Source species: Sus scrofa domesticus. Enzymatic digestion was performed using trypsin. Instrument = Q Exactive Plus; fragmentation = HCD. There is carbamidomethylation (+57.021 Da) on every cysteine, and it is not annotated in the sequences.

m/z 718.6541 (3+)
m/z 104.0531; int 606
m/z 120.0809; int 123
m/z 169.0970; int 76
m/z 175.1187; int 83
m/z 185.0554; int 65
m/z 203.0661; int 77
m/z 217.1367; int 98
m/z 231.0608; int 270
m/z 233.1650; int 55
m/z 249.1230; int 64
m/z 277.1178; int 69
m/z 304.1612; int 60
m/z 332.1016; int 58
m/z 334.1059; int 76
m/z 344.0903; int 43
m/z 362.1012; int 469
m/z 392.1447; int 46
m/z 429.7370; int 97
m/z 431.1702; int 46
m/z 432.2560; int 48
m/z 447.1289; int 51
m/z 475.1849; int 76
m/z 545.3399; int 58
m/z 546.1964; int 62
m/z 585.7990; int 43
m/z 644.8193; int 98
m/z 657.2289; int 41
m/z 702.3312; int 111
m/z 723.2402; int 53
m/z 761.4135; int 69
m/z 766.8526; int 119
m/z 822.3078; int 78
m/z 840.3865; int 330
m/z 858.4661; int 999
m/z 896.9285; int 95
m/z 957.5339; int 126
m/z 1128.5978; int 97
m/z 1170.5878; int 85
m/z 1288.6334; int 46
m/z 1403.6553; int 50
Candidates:
  DDMIFEDCGNVPSELKER, 99%
Elemental formula: C89H140N24O34S2 | Calculated monoisotopic mass: 2152.9405 Da | Mass error: -0.0 ppm | Share of listed intensity explained: 87% | Neutral mass: 2152.940 Da
Peak identities:
m/z 104.0531; int 606; id immonium M
m/z 120.0809; int 123; id immonium F
m/z 169.0970; int 76; id unassigned
m/z 175.1187; int 83; id y1
m/z 185.0554; int 65; id unassigned
m/z 203.0661; int 77; id a2
m/z 217.1367; int 98; id unassigned
m/z 231.0608; int 270; id b2
m/z 233.1650; int 55; id unassigned
m/z 249.1230; int 64; id internal FE-CO
m/z 277.1178; int 69; id internal FE
m/z 304.1612; int 60; id y2
m/z 332.1016; int 58; id internal CGN
m/z 334.1059; int 76; id a3
m/z 344.0903; int 43; id b3-H2O
m/z 362.1012; int 469; id b3
m/z 392.1447; int 46; id internal FED
m/z 429.7370; int 97; id y7++
m/z 431.1702; int 46; id internal CGNV
m/z 432.2560; int 48; id y3
m/z 447.1289; int 51; id internal DCGN
m/z 475.1849; int 76; id b4
m/z 545.3399; int 58; id y4
m/z 546.1964; int 62; id unassigned
m/z 585.7990; int 43; id unassigned
m/z 644.8193; int 98; id y11++
m/z 657.2289; int 41; id unassigned
m/z 702.3312; int 111; id y12++
m/z 723.2402; int 53; id unassigned
m/z 761.4135; int 69; id y6
m/z 766.8526; int 119; id y13++
m/z 822.3078; int 78; id unassigned
m/z 840.3865; int 330; id y14++
m/z 858.4661; int 999; id y7
m/z 896.9285; int 95; id y15++
m/z 957.5339; int 126; id y8
m/z 1128.5978; int 97; id y10
m/z 1170.5878; int 85; id unassigned
m/z 1288.6334; int 46; id y11
m/z 1403.6553; int 50; id y12